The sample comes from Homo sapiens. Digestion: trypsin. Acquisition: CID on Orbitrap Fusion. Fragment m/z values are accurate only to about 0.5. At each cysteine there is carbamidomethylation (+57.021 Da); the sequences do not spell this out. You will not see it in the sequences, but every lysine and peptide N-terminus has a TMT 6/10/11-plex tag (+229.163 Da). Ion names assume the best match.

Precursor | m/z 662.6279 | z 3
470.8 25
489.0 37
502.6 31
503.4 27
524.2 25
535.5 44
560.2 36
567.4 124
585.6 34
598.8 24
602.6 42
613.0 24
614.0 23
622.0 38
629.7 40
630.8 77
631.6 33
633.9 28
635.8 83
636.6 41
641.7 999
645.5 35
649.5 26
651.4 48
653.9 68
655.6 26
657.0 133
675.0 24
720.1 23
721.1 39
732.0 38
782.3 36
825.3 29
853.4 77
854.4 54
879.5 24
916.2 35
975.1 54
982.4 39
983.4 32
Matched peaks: 524.2 -> y3 | 567.4 -> b8^2 | 633.9 -> y9^2 | 657.0 -> precursor-18^3 | 782.3 -> y5 | 853.4 -> y6 | 854.4 -> y6+i | 982.4 -> y7
Assignment: MASSNM(+15.99)HEAEEWYR
Confidence: 0.65
Also possible: M(+15.99)ASSNMHEAEEWYR, 0.30
Same sequence; the site is what is uncertain.
From protein: Glial fibrillary acidic protein (GFAP, P14136)